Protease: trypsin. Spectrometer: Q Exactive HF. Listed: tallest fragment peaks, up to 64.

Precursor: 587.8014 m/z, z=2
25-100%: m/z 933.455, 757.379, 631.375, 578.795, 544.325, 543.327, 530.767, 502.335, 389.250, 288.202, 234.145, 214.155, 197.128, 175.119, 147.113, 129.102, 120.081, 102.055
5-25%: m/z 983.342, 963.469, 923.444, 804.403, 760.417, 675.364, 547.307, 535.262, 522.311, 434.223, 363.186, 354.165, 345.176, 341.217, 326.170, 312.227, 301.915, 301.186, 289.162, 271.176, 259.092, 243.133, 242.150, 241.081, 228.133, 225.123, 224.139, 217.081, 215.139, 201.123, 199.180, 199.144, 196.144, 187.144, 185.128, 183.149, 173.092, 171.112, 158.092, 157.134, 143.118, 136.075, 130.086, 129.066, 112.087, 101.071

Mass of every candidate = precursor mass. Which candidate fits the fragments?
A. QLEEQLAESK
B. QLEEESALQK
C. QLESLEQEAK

Pick A, QLEEQLAESK. b and y ion matches: 9 for A, 5 for B and 4 for C.

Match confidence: 99%
Fragment assignments: y_1 +K = 147.113; y_2 +S = 234.145; y_3 +E = 363.186; y_4 +A = 434.223; y_5 +L = 547.307; y_6 +Q = 675.364; y_7 +E = 804.403; y_8 +E = 933.455; b_2 +QL = 242.150; y_1-H2O = 129.102; y_1-NH3 = 130.086; y_3-H2O = 345.176; b_2-H2O = 224.139; b_2-NH3 = 225.123; b_3-NH3 = 354.165; b_8-H2O = 923.444; a_1 = 101.071; a_2 = 214.155; prec-H2O^2 = 578.795; imm. E = 102.055